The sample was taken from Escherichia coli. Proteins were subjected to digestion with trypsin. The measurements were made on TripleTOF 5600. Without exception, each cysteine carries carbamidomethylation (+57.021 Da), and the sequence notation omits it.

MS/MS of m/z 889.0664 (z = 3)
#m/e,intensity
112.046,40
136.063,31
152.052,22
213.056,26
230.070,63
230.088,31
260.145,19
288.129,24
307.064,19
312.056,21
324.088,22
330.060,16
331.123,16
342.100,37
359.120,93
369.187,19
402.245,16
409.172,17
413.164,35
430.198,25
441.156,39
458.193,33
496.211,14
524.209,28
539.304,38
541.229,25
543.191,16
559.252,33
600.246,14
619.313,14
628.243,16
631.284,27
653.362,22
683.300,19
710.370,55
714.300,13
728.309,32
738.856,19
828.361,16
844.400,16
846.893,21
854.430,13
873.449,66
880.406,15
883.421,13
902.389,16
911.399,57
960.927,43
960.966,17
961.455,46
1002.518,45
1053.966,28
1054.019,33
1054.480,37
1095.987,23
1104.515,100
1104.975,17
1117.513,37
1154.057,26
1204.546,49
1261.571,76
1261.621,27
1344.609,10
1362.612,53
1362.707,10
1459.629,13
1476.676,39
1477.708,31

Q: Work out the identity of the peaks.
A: b2-NH3 at 213.06, a3 at 331.12, b3-NH3 at 342.10, b3 at 359.12, y3 at 402.25, a4 at 430.20, b4-NH3 at 441.16, b4 at 458.19, y4 at 539.30, b5-H2O at 541.23, y9++ at 559.25, y11++ at 631.28, y5 at 653.36, y6 at 710.37, b7 at 844.40, y7 at 873.45, y16-H2O++ at 902.39, y16++ at 911.40, y17++ at 960.93, y18++ at 1053.97, y19-NH3++ at 1095.99, y9 at 1117.51, y10 at 1204.55, y11 at 1261.57, y12-H2O at 1344.61, y12 at 1362.61, y13-NH3 at 1459.63, y13 at 1476.68

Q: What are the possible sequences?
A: {"DNEVTWVETDNTGSDEYGNHQVR": "99%"}

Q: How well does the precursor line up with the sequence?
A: Computed m/z 889.0514, giving +16.8 ppm error.

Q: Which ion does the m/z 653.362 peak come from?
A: Assignment for m/z 653.362: y5, i.e. the last 5 residues (NHQVR), charge 1+.

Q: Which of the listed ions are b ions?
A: b3, b4 and b7.